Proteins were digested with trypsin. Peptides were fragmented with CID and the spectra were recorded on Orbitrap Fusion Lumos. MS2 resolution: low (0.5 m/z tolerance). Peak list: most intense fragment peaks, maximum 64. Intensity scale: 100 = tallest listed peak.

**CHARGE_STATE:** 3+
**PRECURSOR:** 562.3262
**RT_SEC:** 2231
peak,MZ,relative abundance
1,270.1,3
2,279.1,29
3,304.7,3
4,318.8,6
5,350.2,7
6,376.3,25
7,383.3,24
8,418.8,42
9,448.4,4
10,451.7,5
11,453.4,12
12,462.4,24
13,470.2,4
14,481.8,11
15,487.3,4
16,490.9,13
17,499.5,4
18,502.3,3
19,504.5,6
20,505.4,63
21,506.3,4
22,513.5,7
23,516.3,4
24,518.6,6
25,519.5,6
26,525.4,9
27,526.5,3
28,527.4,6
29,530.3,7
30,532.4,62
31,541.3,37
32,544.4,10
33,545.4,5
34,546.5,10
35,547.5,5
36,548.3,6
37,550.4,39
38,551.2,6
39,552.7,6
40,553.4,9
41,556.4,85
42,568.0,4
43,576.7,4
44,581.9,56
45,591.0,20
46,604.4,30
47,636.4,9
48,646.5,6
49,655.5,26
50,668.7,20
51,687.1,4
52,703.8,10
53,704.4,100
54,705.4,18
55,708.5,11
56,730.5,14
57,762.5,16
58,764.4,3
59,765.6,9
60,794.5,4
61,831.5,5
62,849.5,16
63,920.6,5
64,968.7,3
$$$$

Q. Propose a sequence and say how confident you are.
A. [TMT6plex]-VLGHEASGTVEK[TMT6plex] 99%

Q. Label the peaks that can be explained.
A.
- b_4²⁺, 318.8
- y_1, 376.3
- b_5²⁺, 383.3
- b_6²⁺, 418.8
- b_7-H2O²⁺ or y_11³⁺, 453.4
- b_7²⁺, 462.4
- b_8-H2O²⁺, 481.8
- y_2-H2O, 487.3
- b_8²⁺, 490.9
- b_3, 499.5
- y_2, 505.4
- y_2+i, 506.3
- y_8²⁺, 525.4
- b_9-H2O²⁺, 532.4
- b_9²⁺, 541.3
- precursor-H2O³⁺, 556.4
- b_10-H2O²⁺, 581.9
- b_10²⁺, 591.0
- y_3, 604.4
- b_4, 636.4
- b_11²⁺, 655.5
- y_4, 705.4
- y_5, 762.5
- y_6-H2O, 831.5
- y_6, 849.5
- y_7, 920.6

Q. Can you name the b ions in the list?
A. b3, b4, b5, b6, b7, b8, b9, b10 and b11.

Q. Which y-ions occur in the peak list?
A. y1, y2, y3, y4, y5, y6, y7 and y8.

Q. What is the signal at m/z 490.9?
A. That peak, m/z 490.9, is b_8²⁺: the first 8 residues (VLGHEASG), charge 2+.

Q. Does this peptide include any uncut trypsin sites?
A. None.